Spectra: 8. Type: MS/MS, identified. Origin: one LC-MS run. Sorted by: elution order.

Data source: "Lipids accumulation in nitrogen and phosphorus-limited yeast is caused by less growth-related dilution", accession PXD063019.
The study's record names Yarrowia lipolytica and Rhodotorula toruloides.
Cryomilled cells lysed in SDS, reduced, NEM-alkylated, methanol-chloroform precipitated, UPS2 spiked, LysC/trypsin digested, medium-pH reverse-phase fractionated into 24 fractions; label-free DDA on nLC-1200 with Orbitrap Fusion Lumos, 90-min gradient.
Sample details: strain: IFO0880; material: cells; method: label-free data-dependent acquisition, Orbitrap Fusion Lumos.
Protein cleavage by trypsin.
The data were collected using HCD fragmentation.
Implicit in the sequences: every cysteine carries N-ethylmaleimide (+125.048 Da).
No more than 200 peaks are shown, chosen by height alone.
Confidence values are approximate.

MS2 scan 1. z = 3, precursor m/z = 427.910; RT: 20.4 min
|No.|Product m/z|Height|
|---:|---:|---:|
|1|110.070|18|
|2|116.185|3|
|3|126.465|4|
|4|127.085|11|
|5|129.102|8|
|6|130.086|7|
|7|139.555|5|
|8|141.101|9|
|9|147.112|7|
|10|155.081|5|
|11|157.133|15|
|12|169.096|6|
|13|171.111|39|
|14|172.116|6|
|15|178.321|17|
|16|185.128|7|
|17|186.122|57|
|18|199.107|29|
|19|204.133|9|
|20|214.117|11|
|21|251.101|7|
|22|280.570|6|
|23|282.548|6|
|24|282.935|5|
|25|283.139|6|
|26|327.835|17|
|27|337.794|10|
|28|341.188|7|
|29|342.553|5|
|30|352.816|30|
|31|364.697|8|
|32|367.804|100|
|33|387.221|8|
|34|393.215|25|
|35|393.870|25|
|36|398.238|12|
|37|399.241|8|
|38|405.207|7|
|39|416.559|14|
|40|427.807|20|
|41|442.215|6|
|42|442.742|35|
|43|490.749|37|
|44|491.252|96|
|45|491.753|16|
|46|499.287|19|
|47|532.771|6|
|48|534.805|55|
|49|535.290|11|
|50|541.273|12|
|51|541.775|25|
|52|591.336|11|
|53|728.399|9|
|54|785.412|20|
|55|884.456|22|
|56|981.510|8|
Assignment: NVAIVGHLHHGK [very high, 99%]
Molecular formula: C57H92N20O14
Calculated mass: 1280.7102 Da
Peak labels:
186.122,a2
534.805,y10 2+
442.742,y8 2+
393.215,y7 2+
785.412,y7
499.287,y9 2+
110.070,Imm-H
398.238,b4
591.336,y5
214.117,b2
728.399,y6
204.133,y2
129.102,y1-H2O
364.697,y6 2+
341.188,y3
130.086,y1-NH3
147.112,y1

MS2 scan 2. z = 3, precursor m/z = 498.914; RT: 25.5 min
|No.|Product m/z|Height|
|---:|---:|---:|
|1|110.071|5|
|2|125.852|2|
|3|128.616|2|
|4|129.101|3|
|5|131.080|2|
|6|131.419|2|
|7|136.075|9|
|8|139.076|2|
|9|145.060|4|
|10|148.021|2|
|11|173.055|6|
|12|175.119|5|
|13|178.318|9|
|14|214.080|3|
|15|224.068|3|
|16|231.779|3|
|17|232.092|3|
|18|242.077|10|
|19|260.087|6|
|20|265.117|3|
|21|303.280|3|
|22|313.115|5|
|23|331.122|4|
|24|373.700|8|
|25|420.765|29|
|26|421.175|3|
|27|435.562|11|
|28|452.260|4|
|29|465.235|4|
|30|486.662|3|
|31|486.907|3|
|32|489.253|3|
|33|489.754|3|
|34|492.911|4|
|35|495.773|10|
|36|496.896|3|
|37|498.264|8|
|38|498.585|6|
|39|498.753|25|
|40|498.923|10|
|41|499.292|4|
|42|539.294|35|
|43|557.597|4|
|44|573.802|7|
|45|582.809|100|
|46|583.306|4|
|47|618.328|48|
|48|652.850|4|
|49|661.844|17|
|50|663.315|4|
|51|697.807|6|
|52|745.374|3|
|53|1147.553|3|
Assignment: DGSASSSAAYGRPLR [very high, 99%]
Molecular formula: C61H99N21O23
Calculated mass: 1493.7223 Da
Protein: LIM zinc-binding domain-containing protein (AAT19DRAFT_15862, A0A2T0A509)
Position in protein: 127-141
Peak labels:
582.809,y11 2+
618.328,y12 2+
539.294,y10 2+
661.844,y13 2+
495.773,y9 2+
242.077,b3-H2O
136.075,Imm-Y
573.802,y11-H2O 2+
173.055,b2
260.087,b3
313.115,b4-H2O
175.119,y1
452.260,y8 2+
492.911,precursor-H2O 3+
145.060,a2
583.306,y11 2+ M+1
331.122,b4
232.092,a3

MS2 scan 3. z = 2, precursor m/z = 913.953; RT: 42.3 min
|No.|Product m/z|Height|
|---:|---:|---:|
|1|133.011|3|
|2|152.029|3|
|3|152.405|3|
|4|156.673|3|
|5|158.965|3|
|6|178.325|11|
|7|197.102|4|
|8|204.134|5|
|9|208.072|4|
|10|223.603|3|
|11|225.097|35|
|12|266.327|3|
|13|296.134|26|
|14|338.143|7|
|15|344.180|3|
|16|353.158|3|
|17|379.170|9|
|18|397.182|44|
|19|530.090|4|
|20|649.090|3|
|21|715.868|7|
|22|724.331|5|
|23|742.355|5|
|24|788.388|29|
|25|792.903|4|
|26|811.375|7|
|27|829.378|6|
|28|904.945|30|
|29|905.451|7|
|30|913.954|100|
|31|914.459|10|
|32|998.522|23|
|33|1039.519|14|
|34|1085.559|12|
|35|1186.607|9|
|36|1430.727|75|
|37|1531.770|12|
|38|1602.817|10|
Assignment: SHATPFTSPLPSSAQNGK [high, 90%]
Molecular formula: C79H123N23O27
Calculated mass: 1825.8959 Da
Peak labels:
913.954,precursor 2+
1430.727,y14
397.182,b4
225.097,b2
904.945,precursor-H2O 2+
788.388,y8
296.134,b3
998.522,y10
1039.519,b10
1085.559,y11
1531.770,y15
914.459,precursor 2+ M+1
1602.817,y16
379.170,b4-H2O
1186.607,y12
905.451,precursor-H2O 2+ M+1
715.868,y14 2+
811.375,b8-H2O
829.378,b8
724.331,b7-H2O
742.355,b7
204.134,y2
792.903,y16-H2O 2+
197.102,a2

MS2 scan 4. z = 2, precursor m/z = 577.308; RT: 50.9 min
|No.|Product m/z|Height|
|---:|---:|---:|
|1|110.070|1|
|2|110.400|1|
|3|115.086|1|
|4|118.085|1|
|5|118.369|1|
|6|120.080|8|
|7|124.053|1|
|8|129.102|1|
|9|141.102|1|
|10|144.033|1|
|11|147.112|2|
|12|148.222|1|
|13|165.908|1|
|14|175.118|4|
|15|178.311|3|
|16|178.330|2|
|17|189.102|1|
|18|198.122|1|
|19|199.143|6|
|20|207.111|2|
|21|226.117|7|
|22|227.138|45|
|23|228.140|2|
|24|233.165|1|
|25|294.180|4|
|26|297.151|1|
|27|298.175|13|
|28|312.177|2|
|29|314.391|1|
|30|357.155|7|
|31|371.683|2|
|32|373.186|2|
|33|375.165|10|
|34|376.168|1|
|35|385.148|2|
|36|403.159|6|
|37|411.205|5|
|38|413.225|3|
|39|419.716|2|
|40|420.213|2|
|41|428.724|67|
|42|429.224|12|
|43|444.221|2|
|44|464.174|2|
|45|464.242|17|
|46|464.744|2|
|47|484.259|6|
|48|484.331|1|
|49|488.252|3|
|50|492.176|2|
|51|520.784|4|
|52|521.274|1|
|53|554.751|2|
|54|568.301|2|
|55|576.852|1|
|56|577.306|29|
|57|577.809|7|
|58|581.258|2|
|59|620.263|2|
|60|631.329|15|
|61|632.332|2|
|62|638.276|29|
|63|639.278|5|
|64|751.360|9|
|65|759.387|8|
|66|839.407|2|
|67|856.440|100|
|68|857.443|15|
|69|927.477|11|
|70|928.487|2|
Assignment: (ac)-ALAPQFATHR [very high, 99%]
Molecular formula: C52H80N16O14
Calculated mass: 1152.6040 Da
Peak labels:
856.440,y7
428.724,y7 2+
227.138,b2
577.306,precursor 2+
464.242,y8 2+
857.443,y7 M+1
631.329,y5
298.175,b3
429.224,y7 2+ M+1
927.477,y8
759.387,y6
120.080,Imm-F
226.117,internal PQ
577.809,precursor 2+ M+1
484.259,y4
199.143,a2
175.118,y1
520.784,y9 2+
413.225,y3
839.407,y7-NH3
444.221,internal APQF
419.716,y7-H2O 2+
464.744,y8 2+ M+1
228.140,b2 M+1
312.177,y2
928.487,y8 M+1
632.332,y5 M+1
373.186,internal PQF
371.683,y6-NH3 2+
568.301,precursor-H2O 2+
198.122,internal PQ-CO
110.070,Imm-H

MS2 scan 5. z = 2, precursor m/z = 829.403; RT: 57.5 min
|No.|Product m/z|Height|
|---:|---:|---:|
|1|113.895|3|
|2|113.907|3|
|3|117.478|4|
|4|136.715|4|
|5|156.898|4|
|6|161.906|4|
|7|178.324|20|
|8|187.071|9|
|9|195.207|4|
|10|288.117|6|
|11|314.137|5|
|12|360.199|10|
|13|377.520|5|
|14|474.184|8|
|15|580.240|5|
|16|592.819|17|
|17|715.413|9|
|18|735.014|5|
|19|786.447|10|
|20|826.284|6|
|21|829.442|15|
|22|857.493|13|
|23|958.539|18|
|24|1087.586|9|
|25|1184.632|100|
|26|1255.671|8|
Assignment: GETDAPETAAELIGQR [very high, 99%]
Molecular formula: C68H112N20O28
Calculated mass: 1656.7955 Da
Peak labels:
1184.632,y11
958.539,y9
592.819,y11 2+
857.493,y8
786.447,y7
360.199,y3
715.413,y6
1087.586,y10
187.071,b2
1255.671,y12
474.184,b5
288.117,b3

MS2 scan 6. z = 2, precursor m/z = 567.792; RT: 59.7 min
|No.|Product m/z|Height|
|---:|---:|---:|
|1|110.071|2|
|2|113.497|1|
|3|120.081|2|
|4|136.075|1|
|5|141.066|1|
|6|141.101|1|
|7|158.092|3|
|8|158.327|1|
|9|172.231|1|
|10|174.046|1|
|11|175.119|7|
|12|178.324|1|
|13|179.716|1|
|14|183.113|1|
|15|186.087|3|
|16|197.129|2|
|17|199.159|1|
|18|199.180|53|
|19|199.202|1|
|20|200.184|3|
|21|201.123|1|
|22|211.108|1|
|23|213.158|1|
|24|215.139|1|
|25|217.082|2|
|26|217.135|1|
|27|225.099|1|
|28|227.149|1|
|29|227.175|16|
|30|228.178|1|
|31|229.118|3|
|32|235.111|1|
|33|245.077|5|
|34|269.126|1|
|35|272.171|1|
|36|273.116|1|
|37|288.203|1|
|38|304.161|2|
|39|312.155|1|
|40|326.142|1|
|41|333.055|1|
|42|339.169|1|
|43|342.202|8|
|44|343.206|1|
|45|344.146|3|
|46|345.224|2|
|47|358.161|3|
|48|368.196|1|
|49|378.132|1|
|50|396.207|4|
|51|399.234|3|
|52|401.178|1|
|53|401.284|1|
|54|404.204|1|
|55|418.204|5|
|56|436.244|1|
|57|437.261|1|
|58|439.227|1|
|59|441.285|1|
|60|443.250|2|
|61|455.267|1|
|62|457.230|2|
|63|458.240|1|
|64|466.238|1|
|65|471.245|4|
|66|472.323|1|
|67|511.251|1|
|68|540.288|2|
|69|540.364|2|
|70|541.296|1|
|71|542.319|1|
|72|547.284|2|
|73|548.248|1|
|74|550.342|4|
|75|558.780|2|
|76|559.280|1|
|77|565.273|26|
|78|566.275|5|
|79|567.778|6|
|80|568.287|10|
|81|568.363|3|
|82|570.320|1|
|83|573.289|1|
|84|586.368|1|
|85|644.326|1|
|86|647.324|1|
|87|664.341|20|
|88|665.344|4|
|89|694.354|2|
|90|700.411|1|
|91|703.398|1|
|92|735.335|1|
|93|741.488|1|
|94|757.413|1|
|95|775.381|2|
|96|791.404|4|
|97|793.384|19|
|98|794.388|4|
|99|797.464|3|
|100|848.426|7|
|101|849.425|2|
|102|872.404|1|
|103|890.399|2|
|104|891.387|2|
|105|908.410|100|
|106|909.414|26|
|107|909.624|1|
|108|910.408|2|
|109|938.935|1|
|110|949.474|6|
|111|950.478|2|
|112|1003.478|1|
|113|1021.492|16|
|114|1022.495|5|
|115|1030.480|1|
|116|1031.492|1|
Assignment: LLDEVFNER [very high, 99%]
Molecular formula: C50H79N13O17
Calculated mass: 1133.5717 Da
Peak labels:
908.410,y7
199.180,a2
565.273,y4
909.414,y7 M+1
664.341,y5
793.384,y6
227.175,b2
1021.492,y8
342.202,b3
175.119,y1
418.204,y3
245.077,internal DE
1022.495,y8 M+1
566.275,y4 M+1
471.245,b4
794.388,y6 M+1
665.344,y5 M+1
344.146,internal DEV
158.092,y1-NH3
229.118,internal LD
358.161,internal LDE
200.184,a2 M+1
457.230,internal LDEV
890.399,y7-H2O
304.161,y2
120.081,Imm-F
891.387,y7-NH3
443.250,a4
217.082,internal DE-CO
228.178,b2 M+1
201.123,internal LD-CO
548.248,y4-NH3
401.178,y3-NH3
1003.478,y8-H2O
511.251,y8 2+
343.206,b3 M+1

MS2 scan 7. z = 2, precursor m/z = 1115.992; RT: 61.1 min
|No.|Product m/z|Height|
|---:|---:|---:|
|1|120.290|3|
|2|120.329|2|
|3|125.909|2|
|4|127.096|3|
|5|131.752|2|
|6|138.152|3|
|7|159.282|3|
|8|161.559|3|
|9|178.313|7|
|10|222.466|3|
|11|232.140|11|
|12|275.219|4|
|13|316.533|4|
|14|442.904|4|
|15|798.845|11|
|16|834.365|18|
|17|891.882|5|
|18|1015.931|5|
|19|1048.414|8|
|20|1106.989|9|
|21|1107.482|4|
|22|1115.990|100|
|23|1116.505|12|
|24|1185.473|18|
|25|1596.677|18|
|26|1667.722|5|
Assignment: VTTFDAPNTVHCEWSADGR [high, 90%]
Molecular formula: C96H139N27O33S
Calculated mass: 2229.9749 Da
Peak labels:
1115.990,precursor 2+
1596.677,y13
1185.473,y9
834.365,y14 2+
798.845,y13 2+
232.140,y2
1106.989,precursor-H2O 2+
1048.414,y8
1015.931,y17 2+
891.882,y15 2+
1667.722,y14
1107.482,precursor-H2O 2+ M+1

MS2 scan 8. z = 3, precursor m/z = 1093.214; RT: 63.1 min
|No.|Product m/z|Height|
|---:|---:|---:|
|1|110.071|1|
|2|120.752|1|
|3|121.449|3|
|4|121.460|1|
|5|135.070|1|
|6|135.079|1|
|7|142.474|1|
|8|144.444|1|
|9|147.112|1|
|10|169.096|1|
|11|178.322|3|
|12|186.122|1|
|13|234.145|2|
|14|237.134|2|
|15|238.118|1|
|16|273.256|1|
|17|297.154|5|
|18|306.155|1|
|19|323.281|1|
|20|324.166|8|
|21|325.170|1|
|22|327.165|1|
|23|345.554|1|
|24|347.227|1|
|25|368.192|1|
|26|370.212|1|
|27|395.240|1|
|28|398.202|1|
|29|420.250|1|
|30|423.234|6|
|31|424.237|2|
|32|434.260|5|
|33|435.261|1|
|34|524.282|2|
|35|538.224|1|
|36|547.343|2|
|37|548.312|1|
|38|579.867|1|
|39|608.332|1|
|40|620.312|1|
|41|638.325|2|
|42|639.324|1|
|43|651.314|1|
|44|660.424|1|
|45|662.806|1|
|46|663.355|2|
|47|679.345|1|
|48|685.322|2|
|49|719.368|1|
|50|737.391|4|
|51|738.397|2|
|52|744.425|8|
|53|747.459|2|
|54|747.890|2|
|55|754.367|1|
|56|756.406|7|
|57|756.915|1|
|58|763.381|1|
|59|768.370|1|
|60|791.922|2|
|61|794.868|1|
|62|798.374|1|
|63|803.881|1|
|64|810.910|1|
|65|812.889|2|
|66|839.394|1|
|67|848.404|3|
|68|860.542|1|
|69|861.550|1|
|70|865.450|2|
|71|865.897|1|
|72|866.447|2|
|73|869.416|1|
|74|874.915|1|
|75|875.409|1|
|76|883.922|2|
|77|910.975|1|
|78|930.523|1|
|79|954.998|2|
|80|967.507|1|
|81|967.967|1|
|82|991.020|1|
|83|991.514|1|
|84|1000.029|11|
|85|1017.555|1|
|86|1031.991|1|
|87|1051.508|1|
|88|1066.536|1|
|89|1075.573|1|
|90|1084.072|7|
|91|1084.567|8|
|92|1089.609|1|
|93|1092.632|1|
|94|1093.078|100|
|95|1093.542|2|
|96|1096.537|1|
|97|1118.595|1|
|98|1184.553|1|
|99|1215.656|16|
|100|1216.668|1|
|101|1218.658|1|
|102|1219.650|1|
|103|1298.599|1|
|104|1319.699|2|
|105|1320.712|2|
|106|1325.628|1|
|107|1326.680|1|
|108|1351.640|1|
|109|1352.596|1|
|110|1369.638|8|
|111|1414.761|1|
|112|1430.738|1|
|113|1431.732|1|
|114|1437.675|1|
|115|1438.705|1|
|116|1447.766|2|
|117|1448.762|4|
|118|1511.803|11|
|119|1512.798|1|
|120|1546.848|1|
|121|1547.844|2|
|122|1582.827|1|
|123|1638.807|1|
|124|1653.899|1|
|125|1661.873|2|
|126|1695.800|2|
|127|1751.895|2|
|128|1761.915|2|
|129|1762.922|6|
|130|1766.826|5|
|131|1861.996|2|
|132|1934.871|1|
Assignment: SSEPHIFASLDNAPSAAAPAQPTSSVPVQTATK [very high, 99%]
Molecular formula: C142H225N39O50
Calculated mass: 3276.6262 Da
Peak labels:
1215.656,y12
1511.803,y15
1369.638,b13
744.425,y7
756.406,y15 2+
297.154,internal PAQ
1766.826,b18
848.404,b17 2+
883.922,b18 2+
791.922,y16 2+
685.322,b13 2+
663.355,y13-H2O 2+
1695.800,b17
954.998,y20 2+
812.889,b16 2+
747.890,y15-NH3 2+
608.332,y12 2+
1031.991,b21 2+
930.523,y9
1017.555,y10
651.314,b6
869.416,b8
398.202,internal AQPT
1582.827,y16
1298.599,b12
1118.595,y11
327.165,internal QPT
1414.761,y14
768.370,b15-H2O 2+
1184.553,b11
110.071,Imm-H
1326.680,y13-NH3
839.394,b17-H2O 2+
1430.738,y29-NH3 2+
798.374,b7
803.881,b16-H2O 2+
1216.668,y12 M+1
1653.899,y17
169.096,internal AP
1096.537,y23-NH3 2+
874.915,b18-H2O 2+
1512.798,y15 M+1
420.250,y4
1051.508,b10-H2O
967.967,b20 2+
1352.596,b13-NH3
368.192,internal APAQ
1351.640,b13-H2O
548.312,y5
538.224,b5
147.112,y1